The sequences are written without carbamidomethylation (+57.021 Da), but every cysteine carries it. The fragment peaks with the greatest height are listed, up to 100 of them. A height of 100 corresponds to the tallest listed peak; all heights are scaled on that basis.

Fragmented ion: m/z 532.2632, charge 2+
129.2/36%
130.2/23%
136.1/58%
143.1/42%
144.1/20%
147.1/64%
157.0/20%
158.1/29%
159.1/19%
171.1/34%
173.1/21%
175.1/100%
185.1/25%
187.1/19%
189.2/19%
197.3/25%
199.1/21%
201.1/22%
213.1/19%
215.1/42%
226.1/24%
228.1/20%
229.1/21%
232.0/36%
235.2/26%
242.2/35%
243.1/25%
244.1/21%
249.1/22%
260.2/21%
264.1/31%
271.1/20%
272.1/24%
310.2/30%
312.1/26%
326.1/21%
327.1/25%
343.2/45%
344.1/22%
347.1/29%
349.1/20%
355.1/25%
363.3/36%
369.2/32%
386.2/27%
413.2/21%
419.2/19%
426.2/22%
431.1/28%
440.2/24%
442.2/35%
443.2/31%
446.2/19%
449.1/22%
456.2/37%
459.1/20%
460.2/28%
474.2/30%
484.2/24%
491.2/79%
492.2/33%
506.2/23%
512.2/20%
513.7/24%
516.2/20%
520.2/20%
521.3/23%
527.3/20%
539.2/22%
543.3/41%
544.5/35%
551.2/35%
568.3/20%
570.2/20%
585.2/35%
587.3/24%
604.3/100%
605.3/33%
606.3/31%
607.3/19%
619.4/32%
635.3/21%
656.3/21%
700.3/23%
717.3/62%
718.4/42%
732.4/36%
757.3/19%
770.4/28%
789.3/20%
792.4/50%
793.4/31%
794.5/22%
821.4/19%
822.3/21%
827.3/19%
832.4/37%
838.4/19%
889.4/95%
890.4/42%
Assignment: SSGDLLQMGR, 99%
Modifications: none | Mass error: -0.9 ppm | Share of listed intensity explained: 31% | Cleavages seen: 6 of 9 | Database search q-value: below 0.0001 | Protein's organism: Trichodesmium erythraeum | Precursor neutral mass: 1062.512 Da | Residues the ladder does not order: M8-R10
Ions assigned:
- a2, 147.1
- b2-H2O, 157.0
- y1-NH3, 158.1
- y1 or b2, 175.1
- b3 or y2, 232.0
- b4, 347.1
- y3, 363.3
- b5-H2O, 442.2
- b5, 460.2
- y4-NH3, 474.2
- y4, 491.2
- y4 iso1, 492.2
- y5-NH3, 587.3
- y5, 604.3
- y5 iso1, 605.3
- y6-NH3, 700.3
- y6, 717.3
- y7, 832.4
- y8, 889.4
- y8 iso1, 890.4

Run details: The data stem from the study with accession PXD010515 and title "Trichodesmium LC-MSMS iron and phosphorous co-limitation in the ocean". The sample was taken from Trichodesmium erythraeum IMS101. Sample details: strain: IMS101. Proteins were subjected to digestion with trypsin. Recorded on Orbitrap Fusion. Fragments were measured at unit resolution, so match them within 0.5 m/z.